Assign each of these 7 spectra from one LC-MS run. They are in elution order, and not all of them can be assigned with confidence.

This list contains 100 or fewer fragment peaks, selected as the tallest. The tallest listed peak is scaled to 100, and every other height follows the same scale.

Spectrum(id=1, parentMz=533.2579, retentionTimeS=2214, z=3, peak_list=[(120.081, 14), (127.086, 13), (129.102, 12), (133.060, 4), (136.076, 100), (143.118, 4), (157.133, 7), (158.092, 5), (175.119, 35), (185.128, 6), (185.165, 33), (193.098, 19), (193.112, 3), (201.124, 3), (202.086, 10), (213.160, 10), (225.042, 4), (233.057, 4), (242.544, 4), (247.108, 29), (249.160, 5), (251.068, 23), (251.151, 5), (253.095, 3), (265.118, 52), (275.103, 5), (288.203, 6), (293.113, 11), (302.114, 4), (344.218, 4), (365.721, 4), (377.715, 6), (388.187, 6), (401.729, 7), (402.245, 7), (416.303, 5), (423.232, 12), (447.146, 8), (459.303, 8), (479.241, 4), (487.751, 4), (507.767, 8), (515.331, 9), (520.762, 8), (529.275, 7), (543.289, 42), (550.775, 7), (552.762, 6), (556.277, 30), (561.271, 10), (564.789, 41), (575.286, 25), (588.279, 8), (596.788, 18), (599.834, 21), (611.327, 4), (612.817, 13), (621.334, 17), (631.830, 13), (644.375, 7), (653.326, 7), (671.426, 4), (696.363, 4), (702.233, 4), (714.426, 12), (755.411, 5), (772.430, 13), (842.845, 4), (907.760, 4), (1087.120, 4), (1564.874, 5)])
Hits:
1. EYIAM[Oxidation]EDRDK[Carbamyl]LR 90%
Annotation:
| m/z | ion |
|---|---|
| 136.076 | immonium Y |
| 265.118 | a2 |
| 564.789 | y9-CH4SO^2 |
| 175.119 | y1 |
| 596.788 | y9^2 |
| 621.334 | y10-CH4SO^2 |
| 423.232 | y6^2 |
| 293.113 | b2 |
| 561.271 | y8^2 |
| 459.303 | y3 |
| 588.279 | y9-NH3^2 |
| 529.275 | y8-CH4SO^2 |
| 653.326 | y10^2 |
| 552.762 | y8-NH3^2 |
| 288.203 | y2 |
| 388.187 | b3-H2O |
| 275.103 | b2-H2O |
| 158.092 | y1-NH3 |
| 365.721 | y5^2 |
| 487.751 | y7^2 |
| 479.241 | y7-NH3^2 |

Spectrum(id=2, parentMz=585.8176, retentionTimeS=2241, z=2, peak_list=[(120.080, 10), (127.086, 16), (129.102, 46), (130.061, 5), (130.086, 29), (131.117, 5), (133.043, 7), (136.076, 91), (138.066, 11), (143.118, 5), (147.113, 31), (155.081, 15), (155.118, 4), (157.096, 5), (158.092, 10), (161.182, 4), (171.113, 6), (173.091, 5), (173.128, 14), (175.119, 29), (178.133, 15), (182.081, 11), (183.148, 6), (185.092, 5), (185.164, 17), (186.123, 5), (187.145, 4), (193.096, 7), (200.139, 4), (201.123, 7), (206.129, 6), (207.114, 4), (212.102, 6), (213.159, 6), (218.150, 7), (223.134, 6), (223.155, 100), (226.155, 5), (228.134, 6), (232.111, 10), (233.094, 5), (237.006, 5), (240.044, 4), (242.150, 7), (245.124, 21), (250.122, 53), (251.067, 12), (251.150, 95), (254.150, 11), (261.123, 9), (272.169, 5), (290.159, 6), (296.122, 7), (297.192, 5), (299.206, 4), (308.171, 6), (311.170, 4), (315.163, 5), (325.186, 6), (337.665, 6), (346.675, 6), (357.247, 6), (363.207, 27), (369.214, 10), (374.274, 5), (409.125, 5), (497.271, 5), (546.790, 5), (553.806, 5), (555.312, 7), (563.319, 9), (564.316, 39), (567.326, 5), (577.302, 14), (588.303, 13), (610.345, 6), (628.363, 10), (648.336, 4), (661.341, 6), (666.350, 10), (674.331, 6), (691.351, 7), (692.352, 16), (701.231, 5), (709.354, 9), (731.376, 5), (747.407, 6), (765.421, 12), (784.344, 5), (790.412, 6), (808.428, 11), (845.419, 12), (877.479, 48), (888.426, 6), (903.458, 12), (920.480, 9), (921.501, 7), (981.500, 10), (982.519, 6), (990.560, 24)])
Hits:
1. HLGK[+43.0058]ETVLCK 40%
2. other 60%
Annotation:
| m/z | ion |
|---|---|
| 223.155 | a2 |
| 251.150 | b2 |
| 250.122 | y2 |
| 129.102 | y1-H2O |
| 147.113 | y1 |
| 130.086 | y1-NH3 |
| 363.207 | y3 |
| 692.352 | y6 |
| 577.302 | parent-NH3^2 |
| 903.458 | y8-NH3 |
| 808.428 | b7 |
| 232.111 | y2-H2O |
| 709.354 | b6 |
| 920.480 | y8 |
| 563.319 | y5 |
| 921.501 | b8 |
| 691.351 | b6-H2O |
| 290.159 | b3-H2O |
| 790.412 | b7-H2O |
| 346.675 | b6-NH3^2 |
| 308.171 | b3 |
| 233.094 | y2-NH3 |

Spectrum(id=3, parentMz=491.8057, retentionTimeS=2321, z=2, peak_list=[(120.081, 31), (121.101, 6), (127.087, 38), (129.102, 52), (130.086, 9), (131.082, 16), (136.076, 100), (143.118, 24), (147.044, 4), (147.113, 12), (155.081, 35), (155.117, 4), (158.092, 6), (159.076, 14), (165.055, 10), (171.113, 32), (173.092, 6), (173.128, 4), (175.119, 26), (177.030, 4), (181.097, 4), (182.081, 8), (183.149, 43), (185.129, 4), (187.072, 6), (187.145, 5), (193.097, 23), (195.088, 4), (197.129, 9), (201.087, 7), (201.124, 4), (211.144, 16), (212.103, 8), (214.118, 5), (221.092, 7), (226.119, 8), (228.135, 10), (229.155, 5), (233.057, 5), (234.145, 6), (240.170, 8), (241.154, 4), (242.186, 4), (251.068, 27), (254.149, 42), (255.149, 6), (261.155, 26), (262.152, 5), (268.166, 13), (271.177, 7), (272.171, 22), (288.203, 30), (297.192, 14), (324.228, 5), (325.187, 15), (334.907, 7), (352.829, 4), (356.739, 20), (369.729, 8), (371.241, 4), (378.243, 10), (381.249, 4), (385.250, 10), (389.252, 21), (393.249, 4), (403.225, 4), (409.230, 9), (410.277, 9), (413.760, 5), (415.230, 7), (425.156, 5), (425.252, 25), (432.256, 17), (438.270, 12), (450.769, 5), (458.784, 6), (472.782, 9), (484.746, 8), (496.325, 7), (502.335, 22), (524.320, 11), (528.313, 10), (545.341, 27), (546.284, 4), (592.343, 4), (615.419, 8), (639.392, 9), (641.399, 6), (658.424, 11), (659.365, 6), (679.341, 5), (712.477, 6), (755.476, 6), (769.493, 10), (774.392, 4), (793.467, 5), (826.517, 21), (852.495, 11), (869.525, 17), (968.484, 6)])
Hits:
1. LGGPIIK[Carbamyl]NK 90%
Annotation:
| m/z | ion |
|---|---|
| 129.102 | y1-H2O |
| 171.113 | b2 |
| 545.341 | y4 |
| 261.155 | y2 |
| 143.118 | a2 |
| 432.256 | y3 |
| 869.525 | y8 |
| 325.187 | b4 |
| 297.192 | a4 |
| 268.166 | internal-GPI |
| 438.270 | b5 |
| 147.113 | y1 |
| 658.424 | y5 |
| 852.495 | y8-NH3 |
| 228.135 | b3 |
| 528.313 | y4-NH3 |
| 378.243 | y6^2 |
| 130.086 | y1-NH3 |
| 410.277 | a5 |
| 212.103 | internal-GGP |
| 369.729 | y6-NH3^2 |
| 415.230 | y3-NH3 |
| 755.476 | y6 |
| 641.399 | y5-NH3 |
| 324.228 | internal-PII |
| 381.249 | internal-GPII |

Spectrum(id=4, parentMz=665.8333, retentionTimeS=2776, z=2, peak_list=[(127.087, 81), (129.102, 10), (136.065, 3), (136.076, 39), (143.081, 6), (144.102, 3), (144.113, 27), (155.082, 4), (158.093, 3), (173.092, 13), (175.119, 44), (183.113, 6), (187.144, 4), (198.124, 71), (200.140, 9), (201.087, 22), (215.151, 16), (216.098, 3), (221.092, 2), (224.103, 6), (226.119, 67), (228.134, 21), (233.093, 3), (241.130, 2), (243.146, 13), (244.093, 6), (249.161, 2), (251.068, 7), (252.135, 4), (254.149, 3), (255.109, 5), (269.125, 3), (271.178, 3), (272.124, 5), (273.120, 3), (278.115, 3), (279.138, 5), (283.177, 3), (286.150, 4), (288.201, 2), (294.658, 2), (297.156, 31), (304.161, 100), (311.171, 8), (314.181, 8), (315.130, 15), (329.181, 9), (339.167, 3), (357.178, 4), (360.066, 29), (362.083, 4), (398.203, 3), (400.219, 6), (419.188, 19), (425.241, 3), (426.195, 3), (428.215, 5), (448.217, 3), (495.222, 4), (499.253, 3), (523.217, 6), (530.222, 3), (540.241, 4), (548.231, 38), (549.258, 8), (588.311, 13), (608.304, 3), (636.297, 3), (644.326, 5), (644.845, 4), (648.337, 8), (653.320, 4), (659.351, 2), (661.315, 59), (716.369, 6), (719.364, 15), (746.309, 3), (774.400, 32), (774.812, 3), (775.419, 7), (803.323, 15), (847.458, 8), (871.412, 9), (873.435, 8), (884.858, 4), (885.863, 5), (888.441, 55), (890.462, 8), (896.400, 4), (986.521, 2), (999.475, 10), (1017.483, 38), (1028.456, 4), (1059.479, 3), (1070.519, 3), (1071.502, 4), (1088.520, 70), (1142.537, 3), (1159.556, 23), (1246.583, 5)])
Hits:
1. K[Carbamyl]AAENLLEDER 90%
Annotation:
| m/z | ion |
|---|---|
| 304.161 | y2 |
| 1088.520 | y9 |
| 226.119 | b2-NH3 |
| 661.315 | y5 |
| 888.441 | y7 |
| 175.119 | y1 |
| 548.231 | y4 |
| 1017.483 | y8 |
| 774.400 | y6 |
| 297.156 | b3-NH3 |
| 144.113 | a1 |
| 1159.556 | y10 |
| 201.087 | internal-AE |
| 228.134 | internal-NL |
| 419.188 | y3 |
| 215.151 | a2 |
| 315.130 | internal-AEN |
| 173.092 | internal-AE-CO |
| 243.146 | b2 |
| 999.475 | y8-H2O |
| 200.140 | internal-NL-CO |
| 871.412 | y7-NH3 |
| 314.181 | b3 |
| 143.081 | internal-AA |
| 244.093 | internal-EN |
| 279.138 | b5^2 |
| 428.215 | internal-AENL |
| 272.124 | internal-AAE |
| 1071.502 | y9-NH3 |
| 540.241 | b5-NH3 |
| 286.150 | y2-H2O |
| 357.178 | internal-ENL |
| 653.320 | b6-NH3 |
| 158.093 | y1-NH3 |
| 530.222 | y4-H2O |
| 339.167 | internal-ENL-H2O |
| 216.098 | internal-EN-CO |
| 426.195 | b4-NH3 |
| 1142.537 | y10-NH3 |
| 1070.519 | y9-H2O |

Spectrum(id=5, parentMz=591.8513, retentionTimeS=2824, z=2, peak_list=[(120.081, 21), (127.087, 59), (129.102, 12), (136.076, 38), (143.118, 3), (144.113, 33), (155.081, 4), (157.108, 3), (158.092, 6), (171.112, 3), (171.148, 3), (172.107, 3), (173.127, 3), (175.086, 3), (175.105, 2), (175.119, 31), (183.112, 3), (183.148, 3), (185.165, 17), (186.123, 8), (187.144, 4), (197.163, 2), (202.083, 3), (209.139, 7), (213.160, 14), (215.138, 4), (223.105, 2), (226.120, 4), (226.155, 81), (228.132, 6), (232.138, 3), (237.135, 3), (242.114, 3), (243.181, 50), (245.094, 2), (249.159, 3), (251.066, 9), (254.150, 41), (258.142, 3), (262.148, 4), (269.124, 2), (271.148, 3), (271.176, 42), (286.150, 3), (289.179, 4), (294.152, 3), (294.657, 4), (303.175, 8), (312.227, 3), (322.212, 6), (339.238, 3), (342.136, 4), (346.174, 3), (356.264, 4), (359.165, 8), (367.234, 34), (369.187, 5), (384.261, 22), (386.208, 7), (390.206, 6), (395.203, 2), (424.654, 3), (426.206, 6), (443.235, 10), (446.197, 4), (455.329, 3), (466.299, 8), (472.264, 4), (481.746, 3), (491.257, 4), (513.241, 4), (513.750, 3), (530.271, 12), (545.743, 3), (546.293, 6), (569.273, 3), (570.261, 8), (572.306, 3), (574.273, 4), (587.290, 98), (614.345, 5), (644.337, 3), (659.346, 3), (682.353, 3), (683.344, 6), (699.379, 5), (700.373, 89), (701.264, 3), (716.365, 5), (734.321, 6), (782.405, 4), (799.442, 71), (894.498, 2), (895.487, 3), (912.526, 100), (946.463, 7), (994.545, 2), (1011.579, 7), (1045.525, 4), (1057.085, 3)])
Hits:
1. K[Carbamyl]VIVLGSGPNR 85%
2. other 15%
Annotation:
| m/z | ion |
|---|---|
| 912.526 | y9 |
| 587.290 | y6 |
| 700.373 | y7 |
| 799.442 | y8 |
| 127.087 | internal-GP-CO |
| 243.181 | a2 |
| 271.176 | b2 |
| 254.150 | b2-NH3 |
| 367.234 | b3-NH3 |
| 144.113 | a1 |
| 175.119 | y1 |
| 384.261 | b3 |
| 185.165 | internal-VI-CO |
| 213.160 | internal-VI |
| 530.271 | y5 |
| 443.235 | y4 |
| 466.299 | b4-NH3 |
| 570.261 | y6-NH3 |
| 158.092 | y1-NH3 |
| 683.344 | y7-NH3 |
| 426.206 | y4-NH3 |
| 369.187 | y3-NH3 |
| 513.241 | y5-NH3 |
| 356.264 | a3 |
| 155.081 | internal-GP |
| 242.114 | internal-SGP |
| 157.108 | y1-H2O |
| 294.152 | y6^2 |
| 202.083 | internal-GSG |
| 171.112 | internal-LG |
| 312.227 | internal-VIV |
| 569.273 | y6-H2O |
| 258.142 | internal-LGS |
| 143.118 | internal-LG-CO |
| 269.124 | internal-GPN |

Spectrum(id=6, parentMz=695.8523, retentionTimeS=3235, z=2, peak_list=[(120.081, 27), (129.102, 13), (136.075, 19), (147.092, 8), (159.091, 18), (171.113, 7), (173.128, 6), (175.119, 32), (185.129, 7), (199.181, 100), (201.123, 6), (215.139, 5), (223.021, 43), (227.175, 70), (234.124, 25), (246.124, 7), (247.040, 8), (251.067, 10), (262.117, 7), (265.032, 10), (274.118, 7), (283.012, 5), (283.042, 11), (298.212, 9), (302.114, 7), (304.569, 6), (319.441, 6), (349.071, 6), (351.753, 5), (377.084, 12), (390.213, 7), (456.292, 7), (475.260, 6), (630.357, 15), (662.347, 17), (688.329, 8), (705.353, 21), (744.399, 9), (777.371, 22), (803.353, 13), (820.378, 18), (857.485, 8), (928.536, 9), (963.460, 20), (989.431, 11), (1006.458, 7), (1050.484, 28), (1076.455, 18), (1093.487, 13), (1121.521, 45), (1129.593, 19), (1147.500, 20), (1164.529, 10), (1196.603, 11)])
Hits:
1. LLASWDTEK[Carbamyl]ER 90%
Annotation:
| m/z | ion |
|---|---|
| 199.181 | a2 |
| 227.175 | b2 |
| 175.119 | y1 |
| 705.353 | y5 |
| 1147.500 | y9-NH3 |
| 820.378 | y6 |
| 159.091 | immonium W |
| 1076.455 | y8-NH3 |
| 803.353 | y6-NH3 |
| 1093.487 | y8 |
| 989.431 | y7-NH3 |
| 1164.529 | y9 |
| 298.212 | b3 |
| 688.329 | y5-NH3 |
| 1006.458 | y7 |
| 185.129 | internal-LA |
| 274.118 | internal-SW |
| 302.114 | internal-WD |
| 246.124 | internal-SW-CO |
| 475.260 | y3 |

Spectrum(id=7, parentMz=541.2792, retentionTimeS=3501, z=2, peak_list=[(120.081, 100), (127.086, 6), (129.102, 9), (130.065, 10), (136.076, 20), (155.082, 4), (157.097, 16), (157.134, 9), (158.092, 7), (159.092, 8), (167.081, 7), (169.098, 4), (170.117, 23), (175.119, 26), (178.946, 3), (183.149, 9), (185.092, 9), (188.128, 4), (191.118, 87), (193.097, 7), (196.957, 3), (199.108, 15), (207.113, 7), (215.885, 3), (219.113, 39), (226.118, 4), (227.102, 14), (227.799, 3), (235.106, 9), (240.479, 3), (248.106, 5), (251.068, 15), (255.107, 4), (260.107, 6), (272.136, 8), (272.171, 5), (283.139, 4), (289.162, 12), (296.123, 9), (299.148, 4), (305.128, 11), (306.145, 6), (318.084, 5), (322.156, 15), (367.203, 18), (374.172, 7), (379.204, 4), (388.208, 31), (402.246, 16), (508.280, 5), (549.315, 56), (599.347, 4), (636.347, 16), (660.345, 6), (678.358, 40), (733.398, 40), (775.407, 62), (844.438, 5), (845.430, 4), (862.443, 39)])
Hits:
1. AFSPEFLNR picked at isotope +1 99%
Annotation:
| m/z | ion |
|---|---|
| 120.081 | immonium F |
| 191.118 | a2 |
| 775.407 | y6 |
| 549.315 | y4 |
| 678.358 | y5 |
| 862.443 | y7 |
| 219.113 | b2 |
| 388.208 | y6^2 |
| 175.119 | y1 |
| 402.246 | y3 |
| 157.097 | internal-SP-CO |
| 199.108 | internal-PE-CO |
| 227.102 | internal-PE |
| 289.162 | y2 |
| 185.092 | internal-SP |
| 235.106 | internal-FS |
| 272.136 | y2-NH3 |
| 207.113 | internal-FS-CO |
| 167.081 | internal-SP-H2O |
| 158.092 | y1-NH3 |
| 374.172 | internal-PEF |
| 306.145 | b3 |
| 660.345 | y5-H2O |
| 844.438 | y7-H2O |
| 379.204 | y6-H2O^2 |

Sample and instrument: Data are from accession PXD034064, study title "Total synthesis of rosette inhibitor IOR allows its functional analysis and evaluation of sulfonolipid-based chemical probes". The study examines the function and protein binding partners of the bacterial sulfonolipid IOR-1A, an inhibitor of rosette formation in the choanoflagellate Salpingoeca rosetta. Synthetic photoaffinity IOR probes were applied to live cells or lysates of S. rosetta and of the bacteria Algoriphagus machipongonensis and Echinicola pacifica. After UV crosslinking, probe-bound proteins were enriched and identified by chemical proteomics. Enzymatic digestion was performed using trypsin.